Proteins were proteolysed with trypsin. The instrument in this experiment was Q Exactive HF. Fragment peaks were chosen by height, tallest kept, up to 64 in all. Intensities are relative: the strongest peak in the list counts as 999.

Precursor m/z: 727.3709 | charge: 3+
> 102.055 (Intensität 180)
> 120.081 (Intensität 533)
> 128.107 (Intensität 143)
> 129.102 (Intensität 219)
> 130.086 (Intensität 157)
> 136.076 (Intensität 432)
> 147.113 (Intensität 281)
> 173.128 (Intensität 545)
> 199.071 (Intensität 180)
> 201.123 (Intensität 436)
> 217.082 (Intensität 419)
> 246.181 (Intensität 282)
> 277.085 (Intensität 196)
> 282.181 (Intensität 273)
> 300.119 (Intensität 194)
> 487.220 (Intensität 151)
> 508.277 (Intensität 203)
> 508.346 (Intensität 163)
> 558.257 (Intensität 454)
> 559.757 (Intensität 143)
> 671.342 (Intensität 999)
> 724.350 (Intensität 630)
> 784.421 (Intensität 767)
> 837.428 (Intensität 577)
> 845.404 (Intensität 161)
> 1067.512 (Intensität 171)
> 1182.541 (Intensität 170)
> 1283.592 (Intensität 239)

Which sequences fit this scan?
M[+15.9949]EPIAIIITDTEISEFDVK 0.99

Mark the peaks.
b6	671.342
b7	784.421
y6	724.350
y7	837.428
IS-CO internal	173.128
Imm-F	120.081
b5	558.257
IS internal	201.123
TD internal	217.082
y2	246.181
y1	147.113
PIA internal	282.181
y11	1283.592
y1-H2O	129.102
y4	508.277
b2	277.085
TD-H2O internal	199.071
Imm-E	102.055
y9	1067.512
y10	1182.541
PIAII internal	508.346
y1-NH3	130.086
b4	487.220

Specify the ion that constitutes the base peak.
The ion b6 gives the peak at m/z 671.342; it corresponds to the first 6 residues (MEPIAI), charge 1+.